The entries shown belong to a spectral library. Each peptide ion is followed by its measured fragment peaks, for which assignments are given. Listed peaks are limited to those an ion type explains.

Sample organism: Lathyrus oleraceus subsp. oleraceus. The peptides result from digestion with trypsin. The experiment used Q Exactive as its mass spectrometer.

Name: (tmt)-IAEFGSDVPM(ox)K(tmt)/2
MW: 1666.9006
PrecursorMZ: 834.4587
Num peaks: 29
120.081 2 imm. F
230.170 100 tag ion
315.259 36 a1
343.254 39 b1
376.275 29 y1
386.296 5 a2
407.156 4 internal FGSD
414.291 26 b2
459.312 6 y2-CH4SO
515.339 11 a3
543.334 46 b3
556.365 78 y3-CH4SO
620.365 8 y3
655.434 25 y4-CH4SO
662.407 13 a4
690.401 15 b4
719.431 2 y4
747.424 10 b5
770.461 3 y5-CH4SO
857.494 3 y6-CH4SO
914.515 8 y7-CH4SO
921.487 5 y6
931.467 6 b7-H2O
949.483 89 b7
1020.557 14 a8
1048.552 21 b8
1061.582 5 y8-CH4SO
1190.631 2 y9-CH4SO
1261.661 4 y10-CH4SO
How sure: very strong, 99%